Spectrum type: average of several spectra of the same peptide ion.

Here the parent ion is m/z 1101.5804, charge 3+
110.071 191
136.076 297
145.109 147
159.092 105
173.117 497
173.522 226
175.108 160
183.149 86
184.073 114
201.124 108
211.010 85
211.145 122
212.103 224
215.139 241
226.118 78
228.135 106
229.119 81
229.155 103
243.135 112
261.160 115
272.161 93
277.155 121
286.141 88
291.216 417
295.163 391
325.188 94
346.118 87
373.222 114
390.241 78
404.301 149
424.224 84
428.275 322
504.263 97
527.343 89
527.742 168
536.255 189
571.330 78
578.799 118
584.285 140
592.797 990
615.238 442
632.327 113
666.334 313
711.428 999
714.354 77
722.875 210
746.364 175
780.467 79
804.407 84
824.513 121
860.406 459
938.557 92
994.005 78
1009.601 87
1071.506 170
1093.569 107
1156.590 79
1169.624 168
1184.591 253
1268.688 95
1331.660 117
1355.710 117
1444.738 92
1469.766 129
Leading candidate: [iTRAQ4plex]-EVMQNNPNIFIYLINSVC[Carbamidomethyl]ANIPSVHK[iTRAQ4plex]
Match confidence: confident, 99%
Mods: an iTRAQ 4-plex tag on the N-terminus, carbamidomethylation on C18 and an iTRAQ 4-plex tag on K26
Calculated mass: 3301.7195 Da
Matched intensity: 51%
Cleavages seen: 19 of 25
Residues the ladder does not order: E1-V2, P7-N8, Y12-I14, N15-S16, P22-S23
Fragment assignments:
110.071  immonium H
136.076  immonium Y
145.109  whole tag
183.149  IP-CO internal
211.145  IP internal
212.103  NP internal
228.135  NI internal
261.160  IF internal
277.155  IY internal
291.216  y1
325.188  PNI internal
346.118  C[Carbamidomethyl]AN internal
373.222  b2
390.241  IYL internal
424.224  FIY internal
428.275  y2
504.263  b3
527.343  y3
632.327  b4
711.428  y5
746.364  b5
824.513  y6
860.406  b6
938.557  y7
1009.601  y8
1071.506  b8
1156.590  a9
1169.624  y9
1184.591  b9
1268.688  y10
1331.660  b10
1444.738  b11
1469.766  y12

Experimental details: Organism: Plasmodium falciparum. The spectra were recorded with HCD fragmentation.